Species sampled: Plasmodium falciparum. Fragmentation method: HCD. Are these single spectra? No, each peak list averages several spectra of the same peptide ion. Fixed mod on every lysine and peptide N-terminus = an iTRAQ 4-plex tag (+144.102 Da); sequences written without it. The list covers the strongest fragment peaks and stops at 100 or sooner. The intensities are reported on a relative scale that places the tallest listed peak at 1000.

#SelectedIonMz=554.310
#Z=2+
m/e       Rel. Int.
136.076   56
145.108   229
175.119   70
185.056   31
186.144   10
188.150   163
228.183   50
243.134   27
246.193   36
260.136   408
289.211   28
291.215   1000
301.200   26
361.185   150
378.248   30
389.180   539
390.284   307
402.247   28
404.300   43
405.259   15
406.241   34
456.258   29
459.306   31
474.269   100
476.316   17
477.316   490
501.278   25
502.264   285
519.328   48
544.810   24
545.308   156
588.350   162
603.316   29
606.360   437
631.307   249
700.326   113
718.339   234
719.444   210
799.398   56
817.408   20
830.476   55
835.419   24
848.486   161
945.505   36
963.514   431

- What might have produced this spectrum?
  {"DEIESVK": 0.99}

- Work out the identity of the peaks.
  291.215 y1; 389.180 b2; 477.316 y3; 606.360 y4; 260.136 b1; 390.284 y2; 502.264 b3; 631.307 b4; 718.339 b5; 145.108 tag ion; 719.444 y5; 588.350 y4-H2O; 848.486 y6; 545.308 precursor-H2O++; 361.185 a2; 700.326 b5-H2O; 474.269 a3; 799.398 b6-H2O; 830.476 y6-H2O; 459.306 y3-H2O; 603.316 a4; 243.134 internal-EI; 817.408 b6

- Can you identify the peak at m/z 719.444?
  What appears at m/z 719.444 is y5, namely the last 5 residues (IESVK), charge 1+.

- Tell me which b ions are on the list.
  b1, b2, b3, b4, b5 and b6.

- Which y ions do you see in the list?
  y1, y2, y3, y4, y5 and y6.